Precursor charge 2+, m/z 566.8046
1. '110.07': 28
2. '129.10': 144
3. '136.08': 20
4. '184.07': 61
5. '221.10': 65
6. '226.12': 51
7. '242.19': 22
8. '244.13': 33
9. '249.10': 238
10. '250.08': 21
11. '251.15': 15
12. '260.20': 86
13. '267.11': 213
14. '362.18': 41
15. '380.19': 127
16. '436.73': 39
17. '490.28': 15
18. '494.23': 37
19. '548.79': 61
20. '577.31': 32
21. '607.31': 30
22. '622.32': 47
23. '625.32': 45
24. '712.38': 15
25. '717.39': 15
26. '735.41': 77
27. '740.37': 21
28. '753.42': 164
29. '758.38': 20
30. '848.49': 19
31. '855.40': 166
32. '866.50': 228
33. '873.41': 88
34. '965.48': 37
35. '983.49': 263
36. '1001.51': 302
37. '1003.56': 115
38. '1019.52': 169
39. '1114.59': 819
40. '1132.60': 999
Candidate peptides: {"EHIKSYDKI": 0.99}
Mods: none | Elemental formula: C51H81N13O16 | Precursor error: +2.0 ppm | Intensity explained: 69% | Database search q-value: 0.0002 | Protein match: Ras and Rab interactor 3 (RIN3, Q8TB24) | Location: 835-843 | Taxon: Homo sapiens
Labelled peaks:
ion	m/z
parent	1132.60
b(8)	1001.51
b(8)-H2O	983.49
b(2)-H2O	249.10
y(7)	866.50
b(2)	267.11
b(7)-H2O	855.40
y(6)	753.42
b(3)	380.19
y(8)	1003.56
b(7)	873.41
y(2)	260.20
y(6)-H2O	735.41
y(5)	625.32
b(3)-H2O	362.18
int(KSYD)	494.23
int(DK)	244.13
b(5)-H2O	577.31
y(5)-H2O	607.31
imm. H	110.07
y(2)-H2O	242.19
b(6)-H2O	740.37
imm. Y	136.08
b(6)	758.38
y(7)-H2O	848.49
int(HI)	251.15
b(4)-H2O	490.28

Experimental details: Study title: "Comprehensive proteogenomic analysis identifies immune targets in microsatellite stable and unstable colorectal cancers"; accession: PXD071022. Organism of origin: Homo sapiens. The peptides went into the measurement without being digested by a protease. MS/MS acquired on Orbitrap Ascend.